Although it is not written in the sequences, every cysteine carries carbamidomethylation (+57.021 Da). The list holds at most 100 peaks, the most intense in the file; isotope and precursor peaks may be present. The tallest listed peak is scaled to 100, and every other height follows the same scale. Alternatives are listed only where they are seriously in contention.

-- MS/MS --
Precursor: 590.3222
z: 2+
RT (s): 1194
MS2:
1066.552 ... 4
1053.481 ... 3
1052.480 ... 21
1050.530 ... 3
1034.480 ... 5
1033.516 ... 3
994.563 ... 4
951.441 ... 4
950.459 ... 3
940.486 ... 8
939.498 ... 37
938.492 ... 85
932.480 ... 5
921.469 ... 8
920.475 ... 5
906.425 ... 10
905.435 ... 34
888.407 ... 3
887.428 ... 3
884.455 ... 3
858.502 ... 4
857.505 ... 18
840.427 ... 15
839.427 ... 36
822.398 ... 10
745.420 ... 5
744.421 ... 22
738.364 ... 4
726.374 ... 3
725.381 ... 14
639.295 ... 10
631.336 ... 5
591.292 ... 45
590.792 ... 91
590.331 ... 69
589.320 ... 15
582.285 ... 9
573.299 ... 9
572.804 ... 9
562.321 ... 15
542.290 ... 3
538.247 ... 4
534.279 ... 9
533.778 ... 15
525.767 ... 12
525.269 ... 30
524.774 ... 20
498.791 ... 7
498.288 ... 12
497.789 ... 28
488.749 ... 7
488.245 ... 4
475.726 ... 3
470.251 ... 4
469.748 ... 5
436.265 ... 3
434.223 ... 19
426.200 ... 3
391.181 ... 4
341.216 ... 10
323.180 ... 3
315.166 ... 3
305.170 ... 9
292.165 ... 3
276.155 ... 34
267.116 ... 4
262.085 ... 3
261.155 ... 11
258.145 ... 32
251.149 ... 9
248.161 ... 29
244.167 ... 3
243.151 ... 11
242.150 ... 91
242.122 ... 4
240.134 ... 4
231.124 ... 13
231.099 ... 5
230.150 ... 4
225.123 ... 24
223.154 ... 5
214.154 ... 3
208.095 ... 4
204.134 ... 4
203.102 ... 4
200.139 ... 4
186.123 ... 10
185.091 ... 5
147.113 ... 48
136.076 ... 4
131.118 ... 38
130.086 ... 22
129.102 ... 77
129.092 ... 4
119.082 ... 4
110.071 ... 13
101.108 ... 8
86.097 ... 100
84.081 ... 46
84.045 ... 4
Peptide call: IQVNYKGETK
Match confidence: 0.99
PTMs: none
Calculated mass: 1178.6295 Da
Backbone bonds with an ion: 8 of 9
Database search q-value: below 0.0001
Protein match: Heat shock 70 kDa protein cognate 4 (100120280, A0A7M7GD64)
Species: Nasonia vitripennis
Precursor neutral mass: 1178.630 Da
Annotation: {"84.045": "Imm-E-H2O", "84.081": "Imm-K-NH3", "86.097": "Imm-L/I", "101.108": "Imm-K", "129.102": "y1-H2O+", "130.086": "y1-NH3+", "136.076": "Imm-Y", "147.113": "y1+", "203.102": "internal-ET-CO", "214.154": "a2+", "225.123": "b2-NH3+", "230.150": "y2-H2O+", "231.099": "internal-ET", "242.150": "b2+", "243.151": "b2+ 13C", "248.161": "y2+", "292.165": "internal-YK", "315.166": "internal-KGE", "341.216": "b3+", "434.223": "y4+", "469.748": "y8++", "470.251": "y8++ 13C", "524.774": "y9-H2O++", "525.269": "y9-NH3++", "525.767": "y9-NH3++ 13C", "533.778": "y9++", "534.279": "y9++ 13C", "562.321": "y5+", "725.381": "y6+", "822.398": "y7-NH3+", "839.427": "y7+", "840.427": "y7+ 13C", "920.475": "y8-H2O+", "921.469": "y8-NH3+", "932.480": "b8+", "938.492": "y8+", "939.498": "y8+ 13C", "1033.516": "b9+", "1066.552": "y9+"}
Likely co-fragmented peptide: GKHIIEQLGGK, 2+, precursor 590.35. Ions: b2+ 186.123, y2+ 204.134, y3+ 261.155, b3+ 323.180, b4+ 436.265, y6+ 631.336, y7+ 744.421, y8+ 857.505, y9+ 994.563

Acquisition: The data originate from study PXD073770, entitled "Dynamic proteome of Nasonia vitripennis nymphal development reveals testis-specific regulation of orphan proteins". Taxon: Nasonia vitripennis. enzyme=trypsin. The measurements were made on Q Exactive HF.